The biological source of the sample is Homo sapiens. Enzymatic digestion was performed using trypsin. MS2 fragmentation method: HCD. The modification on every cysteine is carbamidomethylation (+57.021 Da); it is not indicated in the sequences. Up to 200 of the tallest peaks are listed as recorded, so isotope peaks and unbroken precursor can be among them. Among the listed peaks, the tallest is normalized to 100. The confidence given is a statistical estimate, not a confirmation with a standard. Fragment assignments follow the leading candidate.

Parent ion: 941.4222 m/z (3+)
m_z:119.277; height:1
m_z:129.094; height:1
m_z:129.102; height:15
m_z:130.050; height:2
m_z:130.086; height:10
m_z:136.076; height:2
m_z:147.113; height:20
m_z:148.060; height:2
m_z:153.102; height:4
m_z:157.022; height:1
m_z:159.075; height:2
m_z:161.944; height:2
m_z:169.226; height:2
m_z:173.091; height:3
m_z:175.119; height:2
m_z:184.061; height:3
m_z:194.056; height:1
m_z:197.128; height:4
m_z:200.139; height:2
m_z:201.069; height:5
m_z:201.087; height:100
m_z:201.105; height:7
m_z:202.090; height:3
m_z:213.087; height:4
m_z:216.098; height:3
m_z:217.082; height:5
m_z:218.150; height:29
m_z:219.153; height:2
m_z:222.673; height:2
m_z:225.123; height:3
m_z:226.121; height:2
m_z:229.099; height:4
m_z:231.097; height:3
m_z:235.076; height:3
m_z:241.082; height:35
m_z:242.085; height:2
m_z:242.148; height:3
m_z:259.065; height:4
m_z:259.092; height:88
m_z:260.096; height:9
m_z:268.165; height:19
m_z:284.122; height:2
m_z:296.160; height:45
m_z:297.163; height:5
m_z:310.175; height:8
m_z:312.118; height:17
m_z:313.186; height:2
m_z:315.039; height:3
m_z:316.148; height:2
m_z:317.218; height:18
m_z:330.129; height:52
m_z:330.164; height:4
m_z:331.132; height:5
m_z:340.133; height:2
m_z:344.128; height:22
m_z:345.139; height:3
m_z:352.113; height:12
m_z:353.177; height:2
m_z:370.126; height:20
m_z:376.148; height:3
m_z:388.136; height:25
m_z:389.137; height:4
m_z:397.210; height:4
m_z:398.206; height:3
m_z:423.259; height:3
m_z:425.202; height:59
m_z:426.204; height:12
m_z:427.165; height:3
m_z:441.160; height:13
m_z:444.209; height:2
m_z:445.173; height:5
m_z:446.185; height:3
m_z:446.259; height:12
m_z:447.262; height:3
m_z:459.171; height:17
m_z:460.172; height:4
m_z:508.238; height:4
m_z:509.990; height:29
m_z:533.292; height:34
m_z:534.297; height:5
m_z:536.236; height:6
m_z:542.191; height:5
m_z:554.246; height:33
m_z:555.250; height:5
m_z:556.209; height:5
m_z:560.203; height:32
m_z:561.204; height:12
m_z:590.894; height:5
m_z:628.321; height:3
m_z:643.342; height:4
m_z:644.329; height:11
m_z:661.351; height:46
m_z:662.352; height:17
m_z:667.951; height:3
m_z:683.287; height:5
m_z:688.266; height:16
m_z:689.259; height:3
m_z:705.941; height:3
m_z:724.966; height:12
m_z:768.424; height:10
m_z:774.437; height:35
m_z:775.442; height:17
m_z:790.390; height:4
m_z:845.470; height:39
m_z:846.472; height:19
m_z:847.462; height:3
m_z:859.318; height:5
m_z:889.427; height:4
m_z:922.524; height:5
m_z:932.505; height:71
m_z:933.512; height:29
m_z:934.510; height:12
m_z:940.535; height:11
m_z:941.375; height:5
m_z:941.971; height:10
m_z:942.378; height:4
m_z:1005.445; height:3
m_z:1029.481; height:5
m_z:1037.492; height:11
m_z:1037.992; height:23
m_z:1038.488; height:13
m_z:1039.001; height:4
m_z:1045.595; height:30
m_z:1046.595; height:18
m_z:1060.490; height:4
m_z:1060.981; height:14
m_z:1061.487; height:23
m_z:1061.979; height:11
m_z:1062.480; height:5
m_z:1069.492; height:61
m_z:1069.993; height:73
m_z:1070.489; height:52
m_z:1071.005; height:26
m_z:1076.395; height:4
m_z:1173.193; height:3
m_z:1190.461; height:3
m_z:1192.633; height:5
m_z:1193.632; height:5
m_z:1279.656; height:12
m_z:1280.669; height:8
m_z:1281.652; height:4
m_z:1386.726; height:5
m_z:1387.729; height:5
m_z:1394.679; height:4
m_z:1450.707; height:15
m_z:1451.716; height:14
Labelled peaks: {"129.10": "y1-H2O", "130.09": "y1-NH3", "147.11": "y1", "200.14": "y2-H2O", "218.15": "y2", "219.15": "y2+i", "225.12": "b2-H2O", "296.16": "b3-H2O", "297.16": "b3-H2O+i", "312.12": "internal AEE-H2O", "313.19": "internal AIQ", "316.15": "internal SEV", "317.22": "y3", "330.13": "internal AEE", "331.13": "internal AEE+i", "344.13": "internal PMD", "345.14": "internal TDQ", "370.13": "internal EEE-H2O", "388.14": "internal EEE", "389.14": "internal EEE+i", "425.20": "b4-H2O", "426.20": "b4-H2O+i", "444.21": "internal QSEV", "445.17": "internal PMDT", "446.26": "y4", "447.26": "y4+i", "459.17": "internal AEEE", "460.17": "internal AEEE+i", "533.29": "y5", "534.30": "y5+i", "554.25": "b5-H2O", "555.25": "b5-H2O+i", "560.20": "internal PMDTD", "561.20": "internal PMDTD+i", "643.34": "y6-H2O", "644.33": "y6-NH3", "661.35": "y6", "662.35": "y6+i", "683.29": "b6-H2O", "774.44": "y7", "775.44": "y7+i", "845.47": "y8", "846.47": "y8+i", "932.51": "y9", "933.51": "y9+i", "934.51": "y9+2i", "1045.60": "y10", "1046.60": "y10+i", "1061.49": "y20^2"}
Peptide: Q[+0.9840]LAEEEPMDTDQGNSMLSAIQSEVAK
Probability: 0.85
Chemical formula: C115H188N30O48S2
Precursor error: -6.6 ppm
Intensity explained: 49%
Cleavages seen: 11 of 25
From protein: Ubiquitin carboxyl-terminal hydrolase isozyme L5 (UCHL5, Q9Y5K5)
Location: 241-266
Organism: Homo sapiens
Order not shown by the fragments: Q1-E6, P7-M16